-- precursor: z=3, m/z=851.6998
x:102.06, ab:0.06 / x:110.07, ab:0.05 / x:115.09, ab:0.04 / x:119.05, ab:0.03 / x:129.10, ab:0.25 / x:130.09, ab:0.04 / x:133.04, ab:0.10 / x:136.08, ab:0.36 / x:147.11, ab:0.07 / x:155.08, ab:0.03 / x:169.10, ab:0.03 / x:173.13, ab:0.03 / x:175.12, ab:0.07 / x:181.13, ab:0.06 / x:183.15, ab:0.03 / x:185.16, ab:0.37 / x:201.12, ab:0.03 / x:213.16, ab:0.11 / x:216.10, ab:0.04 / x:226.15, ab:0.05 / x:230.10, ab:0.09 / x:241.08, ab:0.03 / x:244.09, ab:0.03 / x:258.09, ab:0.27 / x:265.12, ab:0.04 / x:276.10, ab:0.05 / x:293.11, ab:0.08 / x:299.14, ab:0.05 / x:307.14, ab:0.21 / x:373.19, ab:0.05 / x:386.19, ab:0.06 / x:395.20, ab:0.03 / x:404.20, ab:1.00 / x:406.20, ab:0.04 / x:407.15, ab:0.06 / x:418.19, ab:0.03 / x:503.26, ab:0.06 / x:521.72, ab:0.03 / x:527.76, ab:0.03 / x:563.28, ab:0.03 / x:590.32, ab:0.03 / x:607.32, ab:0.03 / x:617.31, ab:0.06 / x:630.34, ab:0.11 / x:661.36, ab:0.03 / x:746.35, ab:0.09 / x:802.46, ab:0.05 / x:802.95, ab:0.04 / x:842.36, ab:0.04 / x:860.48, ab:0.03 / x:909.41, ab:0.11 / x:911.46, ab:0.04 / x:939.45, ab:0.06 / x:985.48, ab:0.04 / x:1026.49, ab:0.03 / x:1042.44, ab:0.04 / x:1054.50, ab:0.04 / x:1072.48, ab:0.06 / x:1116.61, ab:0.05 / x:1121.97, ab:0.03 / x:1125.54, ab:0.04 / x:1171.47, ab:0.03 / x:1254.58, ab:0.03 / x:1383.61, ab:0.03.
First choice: VLC[+57.0215]TRPSGNS[+79.9663]AEEYYENVPC[+57.0215]K
Estimated probability: 0.90
Other candidates: VLC[+57.0215]TRPS[+79.9663]GNSAEEYYENVPC[+57.0215]K (confidence 0.10)
The peaks do not settle the modification site.
Modified residues: carbamidomethylation on C3, phosphorylation on S10 and carbamidomethylation on C20; Mass error: +2.5 ppm; Observed mass: 2552.078 Da; Order taken from the database: V1-L2, T4-R5, P6-E13
Assigned peaks, assuming the first: 147.11 is y1; 307.14 is y2; 404.20 is y3; 503.26 is y4; 617.31 is y5; 746.35 is y6; 909.41 is y7; 1072.48 is y8; 213.16 is b2; 373.19 is b3; 630.34 is b5; 129.10 is y1-H2O; 130.09 is y1-NH3; 386.19 is y3-H2O; 1121.97 is y19-H3PO4^2; 1054.50 is b10-H3PO4; 527.76 is b10-H3PO4^2; 1125.54 is b11-H3PO4; 563.28 is b11-H3PO4^2; 185.16 is a2; 216.10 is int(EN-CO); 230.10 is int(PC[+57.0215]-CO); 244.09 is int(EN); 258.09 is int(PC[+57.0215]); 265.12 is int(EY-CO); 293.11 is int(EY); 407.15 is int(YEN); 418.19 is int(C[+57.0215]TR); 102.06 is E immonium; 133.04 is C(cam) immonium; 136.08 is Y immonium

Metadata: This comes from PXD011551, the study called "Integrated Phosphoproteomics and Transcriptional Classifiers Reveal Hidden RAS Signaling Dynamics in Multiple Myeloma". The biological source of the sample is Homo sapiens. Recorded for this sample: health: multiple myeloma; strain: AMO-1; extract: phosphopeptide enrichment (Fe3+-IMAC). Cleaved with trypsin. Fragment spectra were generated by HCD and measured on Q Exactive Plus.